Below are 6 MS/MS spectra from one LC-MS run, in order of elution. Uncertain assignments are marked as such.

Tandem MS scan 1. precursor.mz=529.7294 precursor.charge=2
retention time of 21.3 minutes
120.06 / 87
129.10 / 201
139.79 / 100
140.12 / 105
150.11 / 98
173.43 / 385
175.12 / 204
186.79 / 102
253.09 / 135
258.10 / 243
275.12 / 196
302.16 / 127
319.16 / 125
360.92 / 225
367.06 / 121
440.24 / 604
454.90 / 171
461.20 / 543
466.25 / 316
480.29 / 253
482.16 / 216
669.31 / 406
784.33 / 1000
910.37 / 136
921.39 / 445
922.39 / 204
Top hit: HHDNDHQR
ID confidence: secure, 99%
Alternatives: nothing close
Matched intensity: 56%; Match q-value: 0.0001; Measured neutral mass: 1057.444 Da
Labelled peaks: 175.12 = y1, 253.09 = int HD, 275.12 = b2, 440.24 = y3, 461.20 = y7(2+), 482.16 = int HDND, 669.31 = y5, 784.33 = y6, 921.39 = y7

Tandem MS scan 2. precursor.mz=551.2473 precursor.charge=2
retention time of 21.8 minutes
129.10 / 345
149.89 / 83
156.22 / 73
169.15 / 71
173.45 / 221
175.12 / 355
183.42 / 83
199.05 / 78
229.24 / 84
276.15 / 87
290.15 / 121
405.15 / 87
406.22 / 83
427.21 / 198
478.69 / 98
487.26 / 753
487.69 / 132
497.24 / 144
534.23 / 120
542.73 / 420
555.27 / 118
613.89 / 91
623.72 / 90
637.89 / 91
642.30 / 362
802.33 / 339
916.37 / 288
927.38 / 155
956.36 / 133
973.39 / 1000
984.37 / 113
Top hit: KGNC[+57.0215]SQHDR
ID confidence: secure, 99%
Alternatives: nothing close
Matched intensity: 56%; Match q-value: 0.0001; Measured neutral mass: 1100.480 Da
Labelled peaks: 175.12 = y1, 290.15 = y2, 427.21 = y3, 478.69 = y8-NH3(2+), 542.73 = parent-NH3(2+), 555.27 = y4, 642.30 = y5, 802.33 = y6, 916.37 = y7, 927.38 = b8, 956.36 = y8-NH3, 973.39 = y8

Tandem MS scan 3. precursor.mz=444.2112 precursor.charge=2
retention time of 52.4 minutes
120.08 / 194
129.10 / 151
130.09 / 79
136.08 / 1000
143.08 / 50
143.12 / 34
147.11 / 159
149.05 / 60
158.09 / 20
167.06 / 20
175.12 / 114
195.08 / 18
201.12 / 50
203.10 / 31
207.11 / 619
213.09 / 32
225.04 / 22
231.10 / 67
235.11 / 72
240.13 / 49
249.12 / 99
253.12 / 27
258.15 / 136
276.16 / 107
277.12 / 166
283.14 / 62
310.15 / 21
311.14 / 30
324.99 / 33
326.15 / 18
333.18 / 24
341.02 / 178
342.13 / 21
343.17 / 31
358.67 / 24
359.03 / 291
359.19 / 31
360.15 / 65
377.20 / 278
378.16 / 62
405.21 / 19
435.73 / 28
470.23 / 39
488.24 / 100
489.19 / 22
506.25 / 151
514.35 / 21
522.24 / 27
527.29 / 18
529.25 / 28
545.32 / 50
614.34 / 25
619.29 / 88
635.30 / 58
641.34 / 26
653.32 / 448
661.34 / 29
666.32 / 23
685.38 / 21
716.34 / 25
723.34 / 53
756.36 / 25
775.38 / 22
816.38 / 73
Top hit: AYFETEK
ID confidence: secure, 99%
Alternatives: nothing close
Matched intensity: 69%; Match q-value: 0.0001; Measured neutral mass: 886.408 Da
Labelled peaks: 120.08 = F immonium, 129.10 = y1-H2O, 130.09 = y1-NH3, 136.08 = Y immonium, 147.11 = y1, 203.10 = int ET-CO, 207.11 = a2, 213.09 = int ET-H2O, 231.10 = int ET, 235.11 = b2, 249.12 = int FE-CO, 258.15 = y2-H2O, 276.16 = y2, 277.12 = int FE, 283.14 = int YF-CO, 311.14 = int YF, 359.19 = y3-H2O, 377.20 = y3, 488.24 = y4-H2O, 506.25 = y4, 635.30 = y5-H2O, 653.32 = y5, 816.38 = y6

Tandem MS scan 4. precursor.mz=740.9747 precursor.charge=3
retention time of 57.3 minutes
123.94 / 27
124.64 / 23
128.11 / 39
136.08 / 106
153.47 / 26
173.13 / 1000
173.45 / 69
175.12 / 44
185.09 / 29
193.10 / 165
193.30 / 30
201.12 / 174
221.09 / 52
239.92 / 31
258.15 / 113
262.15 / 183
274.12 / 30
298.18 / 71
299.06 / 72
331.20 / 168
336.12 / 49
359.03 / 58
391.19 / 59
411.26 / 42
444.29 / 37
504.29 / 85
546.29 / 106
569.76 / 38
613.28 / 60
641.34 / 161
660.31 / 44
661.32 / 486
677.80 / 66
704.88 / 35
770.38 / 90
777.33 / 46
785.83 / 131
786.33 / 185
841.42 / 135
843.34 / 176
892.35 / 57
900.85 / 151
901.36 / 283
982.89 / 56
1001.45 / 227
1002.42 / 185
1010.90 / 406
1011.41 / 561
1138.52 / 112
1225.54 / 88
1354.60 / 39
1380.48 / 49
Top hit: SIGYDDTDESHC[+57.0215]AEHIESR
ID confidence: secure, 99%
Alternatives: nothing close
Matched intensity: 71%; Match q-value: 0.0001; Measured neutral mass: 2219.902 Da
Labelled peaks: 136.08 = Y immonium, 173.13 = a2, 175.12 = y1, 193.10 = int GY-CO, 201.12 = b2, 221.09 = int GY, 258.15 = b3, 262.15 = y2, 336.12 = int GYD, 391.19 = y3, 504.29 = y4, 569.76 = y9(2+), 613.28 = y10(2+), 641.34 = y5, 677.80 = y11(2+), 770.38 = y6, 777.33 = y13-NH3(2+), 785.83 = y13(2+), 786.33 = y13(2+) isotope, 841.42 = y7, 843.34 = y14(2+), 892.35 = y15-NH3(2+), 900.85 = y15(2+), 1001.45 = y8, 1010.90 = y17(2+), 1011.41 = y17(2+) isotope, 1138.52 = y9, 1225.54 = y10, 1354.60 = y11, 1380.48 = b12

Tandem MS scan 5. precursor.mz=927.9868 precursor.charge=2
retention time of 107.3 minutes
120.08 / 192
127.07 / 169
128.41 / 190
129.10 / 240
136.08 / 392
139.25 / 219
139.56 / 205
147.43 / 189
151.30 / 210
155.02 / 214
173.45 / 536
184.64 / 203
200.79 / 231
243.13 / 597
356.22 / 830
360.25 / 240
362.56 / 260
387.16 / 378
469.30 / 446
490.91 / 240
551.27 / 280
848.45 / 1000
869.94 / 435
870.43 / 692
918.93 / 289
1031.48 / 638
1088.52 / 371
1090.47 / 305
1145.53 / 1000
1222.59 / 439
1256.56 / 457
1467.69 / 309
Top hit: ELLILQGGPPQSC[+57.0215]TDVK
ID confidence: probable, 90%
Alternatives: nothing close
Matched intensity: 34%; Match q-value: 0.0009; Measured neutral mass: 1853.959 Da
Labelled peaks: 129.10 = y1-H2O, 243.13 = b2, 356.22 = b3, 469.30 = b4, 1031.48 = y9, 1145.53 = y11, 1256.56 = y12-NH3

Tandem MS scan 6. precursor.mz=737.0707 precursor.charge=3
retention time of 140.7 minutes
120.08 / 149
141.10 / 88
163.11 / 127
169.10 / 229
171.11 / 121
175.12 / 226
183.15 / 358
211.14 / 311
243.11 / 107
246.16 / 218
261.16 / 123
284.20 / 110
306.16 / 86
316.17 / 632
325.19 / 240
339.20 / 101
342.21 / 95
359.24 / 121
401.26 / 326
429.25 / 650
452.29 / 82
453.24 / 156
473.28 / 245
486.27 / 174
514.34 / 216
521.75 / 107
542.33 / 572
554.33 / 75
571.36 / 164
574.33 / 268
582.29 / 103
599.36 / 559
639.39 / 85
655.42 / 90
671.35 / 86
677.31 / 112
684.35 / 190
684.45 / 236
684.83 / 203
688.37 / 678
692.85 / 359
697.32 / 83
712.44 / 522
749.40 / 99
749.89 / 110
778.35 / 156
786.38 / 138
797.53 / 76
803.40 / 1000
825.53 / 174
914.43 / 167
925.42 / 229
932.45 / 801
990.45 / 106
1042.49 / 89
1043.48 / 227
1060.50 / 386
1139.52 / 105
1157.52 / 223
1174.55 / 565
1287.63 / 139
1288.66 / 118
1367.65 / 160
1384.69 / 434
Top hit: KLNIKDLLSQMHHYNAGVK
ID confidence: uncertain, 60%
Alternatives: nothing close
Measured neutral mass: 2208.190 Da
Labelled peaks: 339.20 = b3-NH3, 452.29 = b4-NH3, 684.45 = a6, 692.85 = y12(2+), 712.44 = b6, 749.40 = y13(2+), 749.89 = y13(2+) isotope, 797.53 = a7, 825.53 = b7, 1367.65 = y12-NH3, 1384.69 = y12

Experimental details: The biological source of the sample is Homo sapiens. The sample: strain: HEK293T; material: cells; genotype: 3x-FLAG-viperin overexpression; treatment: anti-FLAG pull-down; extract: anti-FLAG immunoprecipitation. Proteins were cut into peptides with trypsin. The spectra come from Orbitrap Fusion, and fragmentation was by HCD.